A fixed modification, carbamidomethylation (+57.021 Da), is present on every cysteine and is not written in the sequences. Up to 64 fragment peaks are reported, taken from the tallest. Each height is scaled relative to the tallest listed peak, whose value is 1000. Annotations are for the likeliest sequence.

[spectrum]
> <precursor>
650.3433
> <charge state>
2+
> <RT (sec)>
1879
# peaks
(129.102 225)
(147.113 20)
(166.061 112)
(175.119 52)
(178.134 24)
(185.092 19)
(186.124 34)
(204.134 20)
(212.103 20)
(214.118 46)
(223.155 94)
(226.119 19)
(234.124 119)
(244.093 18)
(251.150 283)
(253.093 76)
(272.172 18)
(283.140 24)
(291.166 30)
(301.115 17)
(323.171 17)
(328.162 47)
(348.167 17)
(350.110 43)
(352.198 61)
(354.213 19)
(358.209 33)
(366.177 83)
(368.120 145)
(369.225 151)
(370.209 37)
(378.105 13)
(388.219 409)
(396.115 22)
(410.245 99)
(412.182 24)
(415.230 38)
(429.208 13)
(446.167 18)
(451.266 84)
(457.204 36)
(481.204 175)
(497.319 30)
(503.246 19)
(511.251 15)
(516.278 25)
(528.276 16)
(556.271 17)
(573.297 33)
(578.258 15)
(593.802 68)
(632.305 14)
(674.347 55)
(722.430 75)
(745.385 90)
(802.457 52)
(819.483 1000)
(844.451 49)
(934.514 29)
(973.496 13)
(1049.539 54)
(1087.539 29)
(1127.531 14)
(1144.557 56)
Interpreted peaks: 175.119 -> y1 +R, 272.172 -> y2 +P, 369.225 -> y3 +P, 497.319 -> y4 +K, 722.430 -> y6 +PQ, 819.483 -> y7 +P, 410.245 -> y7^2, 934.514 -> y8 +D, 1049.539 -> y9 +D, 593.802 -> y10^2 +H, 251.150 -> b2 +LH, 366.177 -> b3 +D, 481.204 -> b4 +D, 578.258 -> b5 +P, 352.198 -> y3-17, 802.457 -> y7-17, 348.167 -> b3-18, 223.155 -> a2, 226.119 -> int PQ, 253.093 -> int HD, 323.171 -> int PPQ, 354.213 -> int PQK, 368.120 -> int HDD, 451.266 -> int PPQK
Hits:
1) LHDDPPQKPPR: very high
Modified residues: none; Formula: C57H90N18O17; Error: -0.8 ppm; Cleavages seen: 9 of 10; From protein: Ankyrin repeat and sterile alpha motif domain-containing protein 1B (ANKS1B, Q7Z6G8); Protein's organism: Homo sapiens; Precursor neutral mass: 1298.672 Da

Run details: The sample derives from Homo sapiens. Conditions of this sample: clinical group: histologically normal; time: fetal; material: brain; extract: basic reversed-phase peptide fractionation; method: basic reversed-phase fractionation, LTQ Orbitrap Elite; fraction: 06. Protein cleavage by trypsin. The method of fragmentation was HCD.